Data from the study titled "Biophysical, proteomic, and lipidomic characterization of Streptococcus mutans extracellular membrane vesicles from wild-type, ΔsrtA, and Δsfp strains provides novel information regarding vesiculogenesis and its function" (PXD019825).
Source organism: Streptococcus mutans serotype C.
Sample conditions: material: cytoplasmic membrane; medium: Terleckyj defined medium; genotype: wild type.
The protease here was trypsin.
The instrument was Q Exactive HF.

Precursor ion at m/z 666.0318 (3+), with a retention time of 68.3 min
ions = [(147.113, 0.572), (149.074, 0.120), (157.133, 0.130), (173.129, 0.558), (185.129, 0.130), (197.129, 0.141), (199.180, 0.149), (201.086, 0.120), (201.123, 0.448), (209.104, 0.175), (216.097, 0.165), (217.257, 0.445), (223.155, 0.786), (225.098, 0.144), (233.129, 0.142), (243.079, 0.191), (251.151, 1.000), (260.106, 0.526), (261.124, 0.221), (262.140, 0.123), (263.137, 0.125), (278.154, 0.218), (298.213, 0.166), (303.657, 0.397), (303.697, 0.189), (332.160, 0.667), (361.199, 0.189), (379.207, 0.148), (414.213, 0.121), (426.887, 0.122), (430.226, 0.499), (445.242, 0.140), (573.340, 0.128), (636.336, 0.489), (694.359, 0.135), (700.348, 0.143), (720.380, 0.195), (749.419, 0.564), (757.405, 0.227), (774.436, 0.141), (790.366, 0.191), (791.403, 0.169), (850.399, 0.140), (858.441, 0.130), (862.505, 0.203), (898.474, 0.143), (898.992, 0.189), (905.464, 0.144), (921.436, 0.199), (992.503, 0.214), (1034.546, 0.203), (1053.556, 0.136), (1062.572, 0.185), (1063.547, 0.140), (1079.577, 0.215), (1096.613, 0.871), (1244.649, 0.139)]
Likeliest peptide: VTSQISHFPHIIASSLMK, 0.90
PTMs: none
Chemical formula: C90H146N24O25S
Calculated mass: 1995.0612 Da
Precursor error: +6.2 ppm
From protein: Prephenate dehydrogenase (IGS65_004185, A0AAX1K4V0)
Protein's organism: Streptococcus mutans
Observed mass: 1995.074 Da
Residues whose order the peaks leave open: V1-T2, S3-F8, P9-H10, A13-L16
Peak annotations:
147.113,y1
173.129,a2
201.123,b2
261.124,y2-NH3
278.154,y2
298.213,internal IIA
332.160,internal SLM
430.226,internal TSQI
636.336,y6
749.419,y7
862.505,y8
898.474,y16++
1079.577,y10-NH3
1096.613,y10